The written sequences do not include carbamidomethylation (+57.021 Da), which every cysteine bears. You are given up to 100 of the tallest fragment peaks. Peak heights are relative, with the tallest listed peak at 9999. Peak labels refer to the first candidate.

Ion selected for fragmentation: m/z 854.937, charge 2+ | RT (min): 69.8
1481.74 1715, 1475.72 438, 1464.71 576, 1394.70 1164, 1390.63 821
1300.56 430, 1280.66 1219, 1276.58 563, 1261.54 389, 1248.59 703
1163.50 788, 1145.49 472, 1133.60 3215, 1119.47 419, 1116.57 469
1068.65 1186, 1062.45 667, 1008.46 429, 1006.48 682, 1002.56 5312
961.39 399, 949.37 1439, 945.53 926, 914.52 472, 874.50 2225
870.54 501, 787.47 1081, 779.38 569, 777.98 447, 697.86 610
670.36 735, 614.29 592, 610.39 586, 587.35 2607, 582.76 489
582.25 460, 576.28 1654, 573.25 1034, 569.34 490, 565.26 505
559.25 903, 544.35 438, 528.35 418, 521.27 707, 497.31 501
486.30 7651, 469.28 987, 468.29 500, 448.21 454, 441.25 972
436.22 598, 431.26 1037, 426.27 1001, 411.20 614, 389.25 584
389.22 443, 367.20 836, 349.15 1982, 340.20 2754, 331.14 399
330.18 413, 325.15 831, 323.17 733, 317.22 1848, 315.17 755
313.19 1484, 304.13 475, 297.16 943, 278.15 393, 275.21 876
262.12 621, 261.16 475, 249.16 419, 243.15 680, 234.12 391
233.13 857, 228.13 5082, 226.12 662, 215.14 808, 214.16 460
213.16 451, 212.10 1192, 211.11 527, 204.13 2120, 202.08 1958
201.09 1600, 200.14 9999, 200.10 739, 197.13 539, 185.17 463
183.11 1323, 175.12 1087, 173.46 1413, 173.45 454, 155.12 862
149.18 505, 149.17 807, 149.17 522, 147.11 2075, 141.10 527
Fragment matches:
a2 200.14
y4 486.30
y10 1002.56
b2 228.13
y11 1133.60
int(PNK) 340.20
y5 587.35
y8 874.50
y1 147.11
int(SNF) 349.15
int(SN) 202.08
y14 1481.74
b5 576.28
y12 1280.66
int(PN) 212.10
y13 1394.70
y7 787.47
y4-17 469.28
int(TPNK) 441.25
b3-18 297.16
y9 945.53
b5-17 559.25
y2 275.21
int(IT) 215.14
b3 315.17
int(NK) 243.15
int(NF) 262.12
b4-18 411.20
y13(2+) 697.86
y3 389.25
y14-17 1464.71
int(IT-18) 197.13
b2-17 211.11
y4-18 468.29
y5-18 569.34
y11-17 1116.57
int(SNF-18) 331.14
int(NF-28) 234.12
Leading candidate: NISNFMGASSITPNKK
Posterior probability: 99%
Calculated mass: 1707.8614 Da | Explained intensity: 60% | Bonds covered: 13 of 15 | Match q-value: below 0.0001 | From protein: Bifunctional protein RfaE, domain I (rfaE, D5RFR1) | Residues: 187-202 | Protein's organism: Fusobacterium nucleatum | Measured neutral mass: 1707.859 Da

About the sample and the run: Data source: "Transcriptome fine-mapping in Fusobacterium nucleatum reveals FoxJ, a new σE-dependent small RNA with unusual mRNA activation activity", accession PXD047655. The specimen is from Fusobacterium nucleatum subsp. nucleatum ATCC 23726. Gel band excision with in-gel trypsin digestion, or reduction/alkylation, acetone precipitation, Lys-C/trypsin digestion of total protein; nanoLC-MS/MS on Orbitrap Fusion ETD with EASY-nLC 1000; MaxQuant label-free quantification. Peptides were generated by digestion with trypsin. Run on Orbitrap Fusion, fragmented with HCD.